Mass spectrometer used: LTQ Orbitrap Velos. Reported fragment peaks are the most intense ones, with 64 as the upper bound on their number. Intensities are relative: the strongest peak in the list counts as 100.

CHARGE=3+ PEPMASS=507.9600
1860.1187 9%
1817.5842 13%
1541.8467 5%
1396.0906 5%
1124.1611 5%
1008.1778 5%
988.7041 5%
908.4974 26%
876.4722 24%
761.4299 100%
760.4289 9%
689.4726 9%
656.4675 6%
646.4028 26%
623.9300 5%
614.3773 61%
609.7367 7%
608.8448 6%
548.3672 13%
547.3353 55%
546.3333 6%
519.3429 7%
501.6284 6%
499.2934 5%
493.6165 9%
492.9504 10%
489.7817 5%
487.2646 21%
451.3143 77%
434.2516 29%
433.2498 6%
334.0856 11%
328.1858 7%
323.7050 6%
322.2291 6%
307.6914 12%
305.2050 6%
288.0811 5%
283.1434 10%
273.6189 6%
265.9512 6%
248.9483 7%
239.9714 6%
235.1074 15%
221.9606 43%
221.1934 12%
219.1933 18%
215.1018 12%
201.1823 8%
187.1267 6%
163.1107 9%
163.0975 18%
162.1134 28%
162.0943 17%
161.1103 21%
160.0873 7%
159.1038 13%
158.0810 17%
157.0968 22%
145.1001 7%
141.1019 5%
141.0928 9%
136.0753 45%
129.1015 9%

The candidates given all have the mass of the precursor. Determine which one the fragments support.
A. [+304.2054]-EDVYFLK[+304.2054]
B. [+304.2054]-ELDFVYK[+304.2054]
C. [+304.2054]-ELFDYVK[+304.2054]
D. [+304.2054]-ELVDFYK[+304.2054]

Pick D, [+304.2054]-ELVDFYK[+304.2054].

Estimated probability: 0.99
Matched peaks:
mz,ion
136.0753,immonium Y
215.1018,int. VD
305.2050,tag ion
307.6914,y2++
328.1858,int. LVD
434.2516,b1
451.3143,y1
519.3429,a2
547.3353,b2
614.3773,y2
646.4028,b3
761.4299,b4
876.4722,y4
908.4974,b5